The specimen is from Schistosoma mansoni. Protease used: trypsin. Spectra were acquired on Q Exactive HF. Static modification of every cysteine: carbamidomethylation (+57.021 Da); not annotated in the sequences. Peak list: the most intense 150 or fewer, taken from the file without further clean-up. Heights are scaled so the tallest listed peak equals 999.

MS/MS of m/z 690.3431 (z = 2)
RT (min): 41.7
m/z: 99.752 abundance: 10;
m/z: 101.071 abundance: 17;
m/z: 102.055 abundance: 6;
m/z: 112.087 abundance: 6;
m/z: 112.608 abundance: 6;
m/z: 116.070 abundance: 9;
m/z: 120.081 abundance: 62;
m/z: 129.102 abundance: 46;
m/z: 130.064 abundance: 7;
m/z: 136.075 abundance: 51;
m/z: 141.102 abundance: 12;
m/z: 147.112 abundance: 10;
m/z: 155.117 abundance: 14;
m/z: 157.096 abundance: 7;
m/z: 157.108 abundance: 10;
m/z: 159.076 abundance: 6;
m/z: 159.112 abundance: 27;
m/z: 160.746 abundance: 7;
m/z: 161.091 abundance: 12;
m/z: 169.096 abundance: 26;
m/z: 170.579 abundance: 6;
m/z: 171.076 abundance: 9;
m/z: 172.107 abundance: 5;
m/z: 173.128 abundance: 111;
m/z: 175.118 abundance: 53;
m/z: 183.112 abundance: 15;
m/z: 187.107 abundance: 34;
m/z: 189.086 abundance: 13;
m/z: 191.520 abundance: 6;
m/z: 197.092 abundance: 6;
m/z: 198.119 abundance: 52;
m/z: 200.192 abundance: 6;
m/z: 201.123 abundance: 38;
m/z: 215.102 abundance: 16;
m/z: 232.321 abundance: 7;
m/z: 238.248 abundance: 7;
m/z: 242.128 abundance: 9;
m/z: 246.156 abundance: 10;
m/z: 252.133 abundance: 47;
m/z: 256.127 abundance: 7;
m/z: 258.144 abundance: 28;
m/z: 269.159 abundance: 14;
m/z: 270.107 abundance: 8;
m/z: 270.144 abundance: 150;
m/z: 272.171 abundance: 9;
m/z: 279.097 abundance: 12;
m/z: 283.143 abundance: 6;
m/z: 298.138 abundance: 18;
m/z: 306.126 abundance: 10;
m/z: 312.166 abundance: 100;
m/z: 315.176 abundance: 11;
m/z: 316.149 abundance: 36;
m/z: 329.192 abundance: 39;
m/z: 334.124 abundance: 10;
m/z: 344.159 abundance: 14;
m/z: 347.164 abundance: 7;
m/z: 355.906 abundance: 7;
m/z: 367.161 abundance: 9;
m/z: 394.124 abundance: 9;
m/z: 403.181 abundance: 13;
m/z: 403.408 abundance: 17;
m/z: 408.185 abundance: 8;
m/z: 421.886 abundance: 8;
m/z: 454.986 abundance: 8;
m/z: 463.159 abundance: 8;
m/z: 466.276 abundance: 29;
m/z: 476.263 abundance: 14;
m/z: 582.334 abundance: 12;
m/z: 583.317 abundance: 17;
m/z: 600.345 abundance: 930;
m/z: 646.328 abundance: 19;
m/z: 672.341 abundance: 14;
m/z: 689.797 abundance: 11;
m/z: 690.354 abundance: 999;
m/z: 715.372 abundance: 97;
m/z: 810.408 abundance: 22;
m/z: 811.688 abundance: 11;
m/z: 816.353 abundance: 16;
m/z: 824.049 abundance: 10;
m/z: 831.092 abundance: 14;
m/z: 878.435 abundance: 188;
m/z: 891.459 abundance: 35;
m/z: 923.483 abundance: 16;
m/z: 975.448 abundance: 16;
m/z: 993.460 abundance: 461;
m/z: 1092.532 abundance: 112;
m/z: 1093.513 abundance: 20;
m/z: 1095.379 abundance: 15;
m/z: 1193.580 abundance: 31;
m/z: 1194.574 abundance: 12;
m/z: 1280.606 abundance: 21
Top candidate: VSTVDYDPASVAR, probability 99%
Modified residues: none
Molecular formula: C59H94N16O22
Error: -0.9 ppm
Intensity explained: 58%
Bond coverage: 9 of 12
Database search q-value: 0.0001
From protein: Multifunctional methyltransferase subunit TRM112-like protein (G4VGT9)
Residues: 32-44
Species: Schistosoma mansoni
Observed mass: 1378.672 Da
Order not shown by the fragments: P8-V11
Peaks accounted for:
175.118 → y(1)
246.156 → y(2)
600.345 → y(6)
715.372 → y(7)
878.435 → y(8)
993.460 → y(9)
1092.532 → y(10)
1193.580 → y(11)
1280.606 → y(12)
187.107 → b(2)
157.108 → y(1)-H2O
582.334 → y(6)-H2O
583.317 → y(6)-NH3
975.448 → y(9)-H2O
169.096 → b(2)-H2O
270.144 → b(3)-H2O
159.112 → a(2)
159.076 → internal-AS
161.091 → internal-ST-CO
171.076 → internal-ST-H2O
173.128 → internal-TV-CO
183.112 → internal-TV-H2O
189.086 → internal-ST
201.123 → internal-TV
215.102 → internal-VD
256.127 → internal-PAS
258.144 → internal-ASV
279.097 → internal-DY
298.138 → internal-TVD-H2O
316.149 → internal-TVD
394.124 → internal-DYD
403.181 → internal-STVD
112.087 → imm R-NH3
136.075 → imm Y
1194.574 → y(11) iso1